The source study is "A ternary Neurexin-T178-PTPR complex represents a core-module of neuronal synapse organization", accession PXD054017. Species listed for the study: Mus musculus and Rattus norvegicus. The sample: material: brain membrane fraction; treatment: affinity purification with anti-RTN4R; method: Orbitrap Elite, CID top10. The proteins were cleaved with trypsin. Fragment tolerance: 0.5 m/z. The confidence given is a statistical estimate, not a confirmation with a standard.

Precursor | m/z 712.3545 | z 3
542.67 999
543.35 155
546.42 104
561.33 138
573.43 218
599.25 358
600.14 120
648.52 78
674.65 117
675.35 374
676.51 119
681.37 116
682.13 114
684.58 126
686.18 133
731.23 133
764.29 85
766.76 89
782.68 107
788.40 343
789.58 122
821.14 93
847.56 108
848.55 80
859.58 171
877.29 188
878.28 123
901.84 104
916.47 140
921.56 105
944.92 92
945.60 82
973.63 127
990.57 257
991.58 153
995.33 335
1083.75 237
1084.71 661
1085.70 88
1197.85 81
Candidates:
- YLNDEELITQQLNDLE[Carbamidomethyl]K (0.25)
- YLNDEELITQQLND[Carbamidomethyl]LEK (0.10)
The fragments leave the site open.
Precursor neutral mass: 2134.042 Da
Marked peaks for the leading candidate: 546.42: b9^2; 561.33: y4; 573.43: y9^2; 674.65: b11^2; 675.35: y5; 676.51: y5 iso1; 764.29: b6; 788.40: y6; 789.58: y6 iso1; 877.29: b7; 878.28: b7 iso1; 916.47: y7; 990.57: b8; 991.58: b8 iso1; 995.33: b16^2